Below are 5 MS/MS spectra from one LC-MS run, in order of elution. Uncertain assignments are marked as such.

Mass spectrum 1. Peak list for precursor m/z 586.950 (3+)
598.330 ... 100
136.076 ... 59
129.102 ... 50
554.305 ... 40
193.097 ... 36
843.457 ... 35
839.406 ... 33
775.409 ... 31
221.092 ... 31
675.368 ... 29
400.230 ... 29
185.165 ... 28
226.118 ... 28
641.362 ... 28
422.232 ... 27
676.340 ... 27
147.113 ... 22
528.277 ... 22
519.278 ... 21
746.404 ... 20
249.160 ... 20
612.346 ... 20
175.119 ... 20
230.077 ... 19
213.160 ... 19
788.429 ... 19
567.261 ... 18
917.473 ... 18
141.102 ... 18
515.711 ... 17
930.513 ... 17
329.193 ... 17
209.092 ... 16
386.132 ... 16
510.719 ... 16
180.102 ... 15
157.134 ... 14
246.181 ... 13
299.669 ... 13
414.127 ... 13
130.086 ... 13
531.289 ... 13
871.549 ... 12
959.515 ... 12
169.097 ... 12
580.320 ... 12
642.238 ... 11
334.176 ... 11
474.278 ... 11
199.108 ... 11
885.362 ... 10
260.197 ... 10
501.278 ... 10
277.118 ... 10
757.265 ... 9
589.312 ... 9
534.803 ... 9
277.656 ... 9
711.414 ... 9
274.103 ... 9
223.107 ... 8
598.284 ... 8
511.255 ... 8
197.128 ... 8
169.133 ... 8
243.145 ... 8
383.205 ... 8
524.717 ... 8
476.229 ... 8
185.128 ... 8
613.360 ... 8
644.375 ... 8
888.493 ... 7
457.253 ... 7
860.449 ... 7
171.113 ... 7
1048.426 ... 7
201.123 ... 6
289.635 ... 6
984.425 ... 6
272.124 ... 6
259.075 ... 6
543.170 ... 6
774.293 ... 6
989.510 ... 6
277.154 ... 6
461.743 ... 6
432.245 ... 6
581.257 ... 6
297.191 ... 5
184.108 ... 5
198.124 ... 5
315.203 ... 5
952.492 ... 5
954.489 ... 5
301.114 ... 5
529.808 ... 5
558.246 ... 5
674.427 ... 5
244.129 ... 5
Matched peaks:
| m/z | ion |
|---|---|
| 175.119 | y1+ +R |
| 400.230 | y3+ +PQ |
| 501.278 | y4+ +T |
| 598.330 | y5+ +P |
| 299.669 | y5++ |
| 711.414 | y6+ +I |
| 414.127 | b3+ +LM[Oxidation]E[Cation:Al] |
| 543.170 | b4+ +E |
| 642.238 | b5+ +V |
| 757.265 | b6+ +D |
| 885.362 | b7+ +K |
| 1048.426 | b8+ +Y |
| 524.717 | b8++ |
| 581.257 | b9++ +I |
| 383.205 | y3-NH3+ |
| 580.320 | y5-H2O+ |
| 197.128 | b2-CH4SO+ |
| 984.425 | b8-CH4SO+ |
| 515.711 | b8-H2O++ |
| 386.132 | a3+ |
| 136.076 | imm. Y |
Match: LM[Oxidation]EEVDKYIPTPQR + an aluminium ion in place of three protons (+23.958 Da) (site open)
Confidence in the match: 0.90
Other candidates: none

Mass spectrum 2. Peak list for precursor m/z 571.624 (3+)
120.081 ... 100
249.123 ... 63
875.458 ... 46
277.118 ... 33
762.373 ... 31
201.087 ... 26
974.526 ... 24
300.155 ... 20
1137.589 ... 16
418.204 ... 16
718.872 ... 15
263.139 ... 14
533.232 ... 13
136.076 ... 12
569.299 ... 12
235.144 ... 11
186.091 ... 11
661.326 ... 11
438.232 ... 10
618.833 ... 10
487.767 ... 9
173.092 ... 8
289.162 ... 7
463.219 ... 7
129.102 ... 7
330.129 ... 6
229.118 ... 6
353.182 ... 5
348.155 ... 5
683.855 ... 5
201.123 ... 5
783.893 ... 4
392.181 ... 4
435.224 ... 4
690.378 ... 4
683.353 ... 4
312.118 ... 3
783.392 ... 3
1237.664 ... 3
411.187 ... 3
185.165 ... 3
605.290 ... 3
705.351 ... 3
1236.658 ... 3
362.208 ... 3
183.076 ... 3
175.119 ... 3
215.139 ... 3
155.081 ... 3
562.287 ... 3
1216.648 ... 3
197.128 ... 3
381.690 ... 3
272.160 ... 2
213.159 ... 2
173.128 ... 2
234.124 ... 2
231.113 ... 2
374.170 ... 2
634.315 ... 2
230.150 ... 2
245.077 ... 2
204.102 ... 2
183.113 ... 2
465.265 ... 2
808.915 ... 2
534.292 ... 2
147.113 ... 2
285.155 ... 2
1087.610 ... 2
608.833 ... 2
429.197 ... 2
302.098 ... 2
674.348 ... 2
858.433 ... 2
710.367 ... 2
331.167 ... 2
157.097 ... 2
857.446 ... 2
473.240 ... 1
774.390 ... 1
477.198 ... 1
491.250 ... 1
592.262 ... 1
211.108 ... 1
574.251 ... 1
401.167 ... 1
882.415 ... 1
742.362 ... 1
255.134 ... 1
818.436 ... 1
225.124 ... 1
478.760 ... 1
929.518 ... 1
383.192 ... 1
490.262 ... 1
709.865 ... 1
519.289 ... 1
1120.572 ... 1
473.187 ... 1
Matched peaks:
| m/z | ion |
|---|---|
| 175.119 | y1+ +R |
| 289.162 | y3+ +GG |
| 418.204 | y4+ +E |
| 533.232 | y5+ +D |
| 661.326 | y6+ +K |
| 331.167 | y6++ |
| 762.373 | y7+ +T |
| 381.690 | y7++ |
| 875.458 | y8+ +L |
| 438.232 | y8++ |
| 974.526 | y9+ +V |
| 487.767 | y9++ |
| 1137.589 | y10+ +Y |
| 569.299 | y10++ |
| 1236.658 | y11+ +V |
| 618.833 | y11++ |
| 683.353 | y12++ +E |
| 718.872 | y13++ +A |
| 783.392 | y14++ +E |
| 277.118 | b2+ +FE |
| 348.155 | b3+ +A |
| 477.198 | b4+ +E |
| 857.446 | y8-H2O+ |
| 858.433 | y8-NH3+ |
| 478.760 | y9-H2O++ |
| 1120.572 | y10-NH3+ |
| 674.348 | y12-H2O++ |
| 709.865 | y13-H2O++ |
| 774.390 | y14-H2O++ |
| 249.123 | a2+ |
| 173.092 | int(EA-CO) |
| 183.076 | int(EA-H2O) |
| 185.165 | int(VL-CO) |
| 197.128 | int(LT-H2O) |
| 201.087 | int(EA) |
| 201.123 | int(EV-CO) |
| 211.108 | int(EV-H2O) |
| 213.159 | int(VL) |
| 215.139 | int(LT) |
| 229.118 | int(EV) |
| 230.150 | int(TK) |
| 235.144 | int(VY-CO) |
| 245.077 | int(DE) |
| 263.139 | int(VY) |
| 300.155 | int(AEV) |
| 302.098 | int(DEG) |
| 312.118 | int(EAE-H2O) |
| 330.129 | int(EAE) |
| 362.208 | int(VYV) |
| 374.170 | int(EVY-H2O) |
| 392.181 | int(EVY) |
| 429.197 | int(EAEV) |
| 463.219 | int(AEVY) |
| 491.250 | int(EVYV) |
| 120.081 | imm. F |
| 136.076 | imm. Y |
| 683.855 | y12++ isotope |
| 710.367 | y13-H2O++ isotope |
| 783.893 | y14++ isotope |
| 1237.664 | y11+ isotope |
Match: FEAEVYVLTKDEGGR
Confidence in the match: 0.75
Other candidates: none

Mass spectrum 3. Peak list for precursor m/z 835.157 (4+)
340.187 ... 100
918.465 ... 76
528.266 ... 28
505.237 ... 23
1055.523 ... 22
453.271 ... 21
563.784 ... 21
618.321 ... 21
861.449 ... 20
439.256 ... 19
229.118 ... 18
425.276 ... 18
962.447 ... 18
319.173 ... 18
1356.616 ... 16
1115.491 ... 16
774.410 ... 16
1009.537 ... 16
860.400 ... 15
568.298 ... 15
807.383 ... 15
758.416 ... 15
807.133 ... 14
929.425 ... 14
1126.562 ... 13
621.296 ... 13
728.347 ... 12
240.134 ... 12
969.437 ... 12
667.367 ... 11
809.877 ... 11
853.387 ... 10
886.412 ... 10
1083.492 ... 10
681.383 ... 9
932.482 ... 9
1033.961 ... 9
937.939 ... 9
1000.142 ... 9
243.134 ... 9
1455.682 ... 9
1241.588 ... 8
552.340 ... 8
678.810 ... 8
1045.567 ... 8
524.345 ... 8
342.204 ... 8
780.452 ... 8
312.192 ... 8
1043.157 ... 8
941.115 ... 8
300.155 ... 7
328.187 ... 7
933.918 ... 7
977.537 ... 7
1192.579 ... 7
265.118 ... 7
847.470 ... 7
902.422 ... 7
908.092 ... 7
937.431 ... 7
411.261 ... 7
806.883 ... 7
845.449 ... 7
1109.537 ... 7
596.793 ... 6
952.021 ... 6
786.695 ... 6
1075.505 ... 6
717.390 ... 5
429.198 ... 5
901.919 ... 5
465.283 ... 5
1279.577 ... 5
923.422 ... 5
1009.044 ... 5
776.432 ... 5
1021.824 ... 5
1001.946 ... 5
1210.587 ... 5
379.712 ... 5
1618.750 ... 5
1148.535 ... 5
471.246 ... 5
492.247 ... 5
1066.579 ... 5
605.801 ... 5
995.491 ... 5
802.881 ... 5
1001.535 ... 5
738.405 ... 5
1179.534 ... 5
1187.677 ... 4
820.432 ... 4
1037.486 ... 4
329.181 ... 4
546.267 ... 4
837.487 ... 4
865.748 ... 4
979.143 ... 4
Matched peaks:
| m/z | ion |
|---|---|
| 319.173 | y3+ +SGR |
| 505.237 | y5+ +GE |
| 618.321 | y6+ +L |
| 717.390 | y7+ +V |
| 774.410 | y8+ +G |
| 861.449 | y9+ +S |
| 918.465 | y10+ +G |
| 1055.523 | y11+ +H |
| 528.266 | y11++ |
| 1126.562 | y12+ +A |
| 563.784 | y12++ |
| 1241.588 | y13+ +D |
| 621.296 | y13++ |
| 1356.616 | y14+ +D |
| 678.810 | y14++ |
| 1455.682 | y15+ +V |
| 728.347 | y15++ |
| 1618.750 | y16+ +Y |
| 809.877 | y16++ |
| 860.400 | y17++ +T |
| 340.187 | b3+ +LPE |
| 453.271 | b4+ +I |
| 552.340 | b5+ +V |
| 681.383 | b6+ +E |
| 1109.537 | y12-NH3+ |
| 312.192 | a3+ |
| 425.276 | a4+ |
| 524.345 | a5+ |
| 229.118 | int(VE) |
| 243.134 | int(EI) |
| 265.118 | int(TY) |
| 300.155 | int(LGE) |
| 329.181 | int(AEK) |
| 342.204 | int(EIV) |
| 439.256 | int(PEIV) |
| 471.246 | int(EIVE) |
| 492.247 | int(AEKY) |
| 568.298 | int(PEIVE) |
Match: LPEIVELAEKYEAMTYVDDAHGSGVLGESGR as its M+2 isotope
Confidence in the match: 0.99
Other candidates: none

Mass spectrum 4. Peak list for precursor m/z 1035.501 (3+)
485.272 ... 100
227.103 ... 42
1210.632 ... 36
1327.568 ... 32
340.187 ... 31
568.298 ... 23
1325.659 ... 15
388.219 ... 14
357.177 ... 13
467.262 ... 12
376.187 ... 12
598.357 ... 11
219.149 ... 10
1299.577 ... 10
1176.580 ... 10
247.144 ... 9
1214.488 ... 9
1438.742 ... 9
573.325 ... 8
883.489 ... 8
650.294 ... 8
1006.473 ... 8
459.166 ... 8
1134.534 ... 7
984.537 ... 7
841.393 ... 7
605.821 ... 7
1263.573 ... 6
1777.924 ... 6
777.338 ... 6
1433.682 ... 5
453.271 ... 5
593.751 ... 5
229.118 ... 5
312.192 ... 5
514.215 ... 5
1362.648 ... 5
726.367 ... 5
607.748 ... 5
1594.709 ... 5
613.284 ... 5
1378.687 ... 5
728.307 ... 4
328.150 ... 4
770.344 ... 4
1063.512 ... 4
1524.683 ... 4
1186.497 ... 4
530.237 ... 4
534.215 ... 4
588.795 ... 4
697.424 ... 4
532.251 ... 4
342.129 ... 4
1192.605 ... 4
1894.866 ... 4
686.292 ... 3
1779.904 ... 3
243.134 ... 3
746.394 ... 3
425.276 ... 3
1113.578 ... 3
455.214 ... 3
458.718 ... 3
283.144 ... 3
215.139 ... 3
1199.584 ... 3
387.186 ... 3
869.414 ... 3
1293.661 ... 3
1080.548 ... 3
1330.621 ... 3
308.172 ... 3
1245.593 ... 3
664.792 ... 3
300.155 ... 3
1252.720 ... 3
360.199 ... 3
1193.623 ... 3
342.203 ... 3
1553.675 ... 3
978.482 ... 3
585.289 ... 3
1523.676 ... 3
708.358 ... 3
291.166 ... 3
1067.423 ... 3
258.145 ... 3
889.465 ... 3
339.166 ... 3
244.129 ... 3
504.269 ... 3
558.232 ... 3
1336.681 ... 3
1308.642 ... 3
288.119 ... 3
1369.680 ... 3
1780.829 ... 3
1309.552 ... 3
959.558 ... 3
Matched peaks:
| m/z | ion |
|---|---|
| 291.166 | y3+ +GSK |
| 388.219 | y4+ +P |
| 485.272 | y5+ +P |
| 598.357 | y6+ +L |
| 697.424 | y7+ +V |
| 883.489 | y9+ +GE |
| 984.537 | y10+ +T |
| 1113.578 | y11+ +E |
| 1210.632 | y12+ +P |
| 605.821 | y12++ |
| 1325.659 | y13+ +D |
| 1438.742 | y14+ +I |
| 1777.924 | y17+ +PEI |
| 889.465 | y17++ |
| 459.166 | b4+ |
| 558.232 | b5+ +V |
| 686.292 | b6+ +Q |
| 1067.423 | b9+ +EDH |
| 534.215 | b9++ |
| 1214.488 | b10+ +F |
| 607.748 | b10++ |
| 1327.568 | b11+ +I |
| 1553.675 | b13+ +PE |
| 777.338 | b13++ |
| 1894.866 | b16+ +IID |
| 467.262 | y5-H2O+ |
| 1308.642 | y13-NH3+ |
| 530.237 | a5+ |
| 1186.497 | a10+ |
| 1299.577 | a11+ |
| 215.139 | int(EI-CO) |
| 227.103 | int(PE) |
| 229.118 | int(ID) |
| 243.134 | int(EI) |
| 288.119 | int(ETG) |
| 308.172 | int(GLH) |
| 328.150 | int(PET) |
| 339.166 | int(PPGS) |
| 340.187 | int(IPE) |
| 342.129 | int(DPE) |
| 342.203 | int(IID) |
| 357.177 | int(VQE) |
| 387.186 | int(TGEV) |
| 453.271 | int(IPEI) |
| 455.214 | int(IDPE) |
| 514.215 | int(PETGE) |
| 568.298 | int(PEIID) |
| 613.284 | int(PETGEV) |
Match: C[Trioxidation]GLHVQEDHFIPEIIDPETGEVLPPGSK
Confidence in the match: 0.85
Other candidates: none

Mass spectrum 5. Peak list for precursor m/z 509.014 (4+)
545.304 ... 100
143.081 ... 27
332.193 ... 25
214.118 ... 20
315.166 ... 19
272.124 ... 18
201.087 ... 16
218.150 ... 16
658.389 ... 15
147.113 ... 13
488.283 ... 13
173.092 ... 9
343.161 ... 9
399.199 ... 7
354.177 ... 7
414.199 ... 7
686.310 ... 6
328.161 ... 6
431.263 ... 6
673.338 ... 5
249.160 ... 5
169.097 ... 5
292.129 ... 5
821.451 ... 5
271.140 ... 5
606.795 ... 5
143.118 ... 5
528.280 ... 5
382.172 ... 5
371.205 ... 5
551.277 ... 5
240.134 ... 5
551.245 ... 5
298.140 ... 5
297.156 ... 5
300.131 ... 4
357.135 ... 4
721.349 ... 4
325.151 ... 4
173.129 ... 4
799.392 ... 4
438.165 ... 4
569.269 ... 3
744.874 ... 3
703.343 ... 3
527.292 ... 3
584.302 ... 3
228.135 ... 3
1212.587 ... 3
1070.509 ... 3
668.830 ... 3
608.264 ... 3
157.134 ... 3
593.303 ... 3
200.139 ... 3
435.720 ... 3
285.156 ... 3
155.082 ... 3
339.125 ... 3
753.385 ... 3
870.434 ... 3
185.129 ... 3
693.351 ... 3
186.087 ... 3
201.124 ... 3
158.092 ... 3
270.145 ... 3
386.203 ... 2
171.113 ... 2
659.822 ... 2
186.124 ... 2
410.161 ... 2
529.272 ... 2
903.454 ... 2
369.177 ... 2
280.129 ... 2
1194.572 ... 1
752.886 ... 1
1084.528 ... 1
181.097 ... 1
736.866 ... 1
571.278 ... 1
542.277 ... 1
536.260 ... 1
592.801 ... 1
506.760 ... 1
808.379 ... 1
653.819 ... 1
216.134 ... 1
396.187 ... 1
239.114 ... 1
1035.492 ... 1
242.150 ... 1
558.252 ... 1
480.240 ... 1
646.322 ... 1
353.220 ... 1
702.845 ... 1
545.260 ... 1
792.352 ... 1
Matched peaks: none
Match: no confident match

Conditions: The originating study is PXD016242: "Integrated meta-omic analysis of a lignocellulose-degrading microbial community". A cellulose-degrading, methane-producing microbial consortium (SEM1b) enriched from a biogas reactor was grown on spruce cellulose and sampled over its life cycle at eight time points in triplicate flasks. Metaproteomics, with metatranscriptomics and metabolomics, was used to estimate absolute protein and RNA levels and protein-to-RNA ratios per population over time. Sample conditions: organism: SEM1b microbial consortium (Ruminiclostridium thermocellum, Coprothermobacter proteolyticus, Methanothermobacter thermautotrophicus and others); material: cells from culture; medium: spruce cellulose medium; time: 23 h. Digestion was done with trypsin. The spectra come from Q Exactive, and fragmentation was by HCD.